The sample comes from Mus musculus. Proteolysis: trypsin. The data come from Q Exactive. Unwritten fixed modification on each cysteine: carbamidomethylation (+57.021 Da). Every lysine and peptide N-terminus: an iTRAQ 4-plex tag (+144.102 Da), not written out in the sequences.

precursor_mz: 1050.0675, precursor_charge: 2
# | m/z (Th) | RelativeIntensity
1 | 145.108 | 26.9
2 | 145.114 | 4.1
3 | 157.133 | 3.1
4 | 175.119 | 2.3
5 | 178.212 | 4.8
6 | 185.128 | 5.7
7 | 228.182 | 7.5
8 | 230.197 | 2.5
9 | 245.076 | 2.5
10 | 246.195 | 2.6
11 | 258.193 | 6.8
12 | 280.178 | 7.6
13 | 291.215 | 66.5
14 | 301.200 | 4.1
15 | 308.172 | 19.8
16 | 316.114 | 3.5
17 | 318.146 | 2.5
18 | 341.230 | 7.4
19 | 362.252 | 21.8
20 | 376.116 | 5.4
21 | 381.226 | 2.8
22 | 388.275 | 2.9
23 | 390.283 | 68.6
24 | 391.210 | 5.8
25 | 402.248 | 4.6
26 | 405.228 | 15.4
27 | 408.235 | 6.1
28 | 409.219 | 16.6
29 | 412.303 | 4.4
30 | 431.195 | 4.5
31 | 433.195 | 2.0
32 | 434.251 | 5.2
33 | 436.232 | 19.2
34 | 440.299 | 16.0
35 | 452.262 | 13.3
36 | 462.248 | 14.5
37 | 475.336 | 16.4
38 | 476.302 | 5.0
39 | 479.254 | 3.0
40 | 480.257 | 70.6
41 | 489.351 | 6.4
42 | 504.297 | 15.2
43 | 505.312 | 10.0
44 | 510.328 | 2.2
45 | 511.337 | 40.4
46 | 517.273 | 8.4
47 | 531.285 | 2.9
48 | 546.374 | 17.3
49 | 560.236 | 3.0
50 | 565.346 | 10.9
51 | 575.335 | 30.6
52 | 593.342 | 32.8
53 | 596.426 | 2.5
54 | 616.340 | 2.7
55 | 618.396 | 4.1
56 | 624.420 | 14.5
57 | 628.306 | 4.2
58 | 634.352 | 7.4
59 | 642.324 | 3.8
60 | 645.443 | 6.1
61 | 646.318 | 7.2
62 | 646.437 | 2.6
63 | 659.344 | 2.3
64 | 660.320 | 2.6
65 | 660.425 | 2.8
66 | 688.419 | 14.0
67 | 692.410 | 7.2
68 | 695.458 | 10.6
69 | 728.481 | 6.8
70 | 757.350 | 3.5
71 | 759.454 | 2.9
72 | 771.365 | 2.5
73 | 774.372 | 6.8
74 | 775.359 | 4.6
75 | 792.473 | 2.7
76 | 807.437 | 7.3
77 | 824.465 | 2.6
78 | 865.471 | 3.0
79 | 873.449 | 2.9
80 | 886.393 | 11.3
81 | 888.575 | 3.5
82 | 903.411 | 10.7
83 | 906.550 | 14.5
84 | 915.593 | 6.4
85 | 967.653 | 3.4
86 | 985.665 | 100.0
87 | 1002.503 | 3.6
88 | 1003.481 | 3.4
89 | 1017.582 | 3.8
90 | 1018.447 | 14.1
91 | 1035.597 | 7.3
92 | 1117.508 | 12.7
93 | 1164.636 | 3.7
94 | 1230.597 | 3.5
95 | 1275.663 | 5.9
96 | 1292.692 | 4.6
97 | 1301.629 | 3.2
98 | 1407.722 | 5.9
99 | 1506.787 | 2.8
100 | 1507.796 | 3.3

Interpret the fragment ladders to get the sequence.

Precursor (2+) at m/z 1050.0675: neutral mass 2098.120 Da.

y series | from C-terminus | start H2O + H+ (19.018):
y1 291.215: +272.197 = K(+144.10)
y2 390.283: +99.068 = V
y3 505.312: +115.029 = D
y4 634.352: +129.040 = E
y5 906.550: +272.198 = K(+144.10)
y6 1035.597: +129.047 = E
y7 1164.636: +129.039 = E
y8 1292.692: +128.056 = Q
y9 1407.722: +115.030 = D
y10 1506.787: +99.065 = V
What remains between the final y ion and the whole peptide (MH+)? 592.34 = unidentified residues

Here is the b series, read from the N-terminus and starting from a proton (1.007):
b1 308.172: +307.165 = Y with the terminal +144.10
b2 409.219: +101.047 = T
b3 480.257: +71.038 = A
b4 593.342: +113.085 = L/I
b5 692.410: +99.068 = V
b6 807.437: +115.027 = D

YTALVDQEEKEDVK is the matched peptide, and its calculated mass is 2098.116 Da. These steps cannot tell L from I.

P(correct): 99%
Explained peaks: 145.108 -> cleaved tag, 157.133 -> internal AL-CO, 185.128 -> internal AL, 245.076 -> internal ED, 280.178 -> a1, 291.215 -> y1, 308.172 -> b1, 381.226 -> a2, 390.283 -> y2, 391.210 -> b2-H2O, 402.248 -> internal EK, 409.219 -> b2, 452.262 -> a3, 462.248 -> b3-H2O, 480.257 -> b3, 505.312 -> y3, 517.273 -> internal KED, 565.346 -> a4, 575.335 -> b4-H2O, 593.342 -> b4, 616.340 -> y4-H2O, 634.352 -> y4, 646.318 -> internal EKED, 659.344 -> internal QEEK, 692.410 -> b5, 807.437 -> b6, 906.550 -> y5, 1017.582 -> y6-H2O, 1035.597 -> y6, 1164.636 -> y7, 1275.663 -> y8-NH3, 1292.692 -> y8, 1407.722 -> y9, 1506.787 -> y10, 1507.796 -> y10 isotope